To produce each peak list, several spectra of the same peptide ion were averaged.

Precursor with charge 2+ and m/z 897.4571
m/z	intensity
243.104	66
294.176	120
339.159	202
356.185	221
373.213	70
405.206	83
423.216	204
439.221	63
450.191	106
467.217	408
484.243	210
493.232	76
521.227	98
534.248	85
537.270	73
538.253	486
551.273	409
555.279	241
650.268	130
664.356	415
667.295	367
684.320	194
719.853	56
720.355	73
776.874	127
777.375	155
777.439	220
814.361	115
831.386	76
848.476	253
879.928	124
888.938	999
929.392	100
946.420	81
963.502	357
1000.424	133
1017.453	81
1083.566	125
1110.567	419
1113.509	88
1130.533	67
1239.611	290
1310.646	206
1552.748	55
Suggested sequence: QLNQAEFDALLQEFK [99%]
Elemental formula: C81H124N20O26
Calculated monoisotopic mass: 1792.8996 Da
Intensity explained: 91%
Bond coverage: 12 of 14
Stretches of unproven order: Q1-L2, F14-K15
Ion assignments: 243.104 = internal NQ, 294.176 = y2, 339.159 = b3-NH3, 356.185 = b3, 405.206 = y3-H2O, 423.216 = y3, 467.217 = b4-NH3, 484.243 = b4, 534.248 = y4-NH3, 537.270 = b5-H2O, 538.253 = b5-NH3, 551.273 = y4, 555.279 = b5, 664.356 = y5, 667.295 = b6-NH3, 684.320 = b6, 719.853 = y12++, 720.355 = y12++ iso1, 776.874 = y13++, 777.375 = y13++ iso1, 777.439 = y6, 814.361 = b7-NH3, 831.386 = b7, 848.476 = y7, 888.938 = precursor-NH3++, 929.392 = b8-NH3, 946.420 = b8, 963.502 = y8, 1000.424 = b9-NH3, 1017.453 = b9, 1110.567 = y9, 1113.509 = b10-NH3, 1130.533 = b10, 1239.611 = y10, 1310.646 = y11, 1552.748 = y13

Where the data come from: The biological source of the sample is Zea mays. The spectra were recorded with CID fragmentation.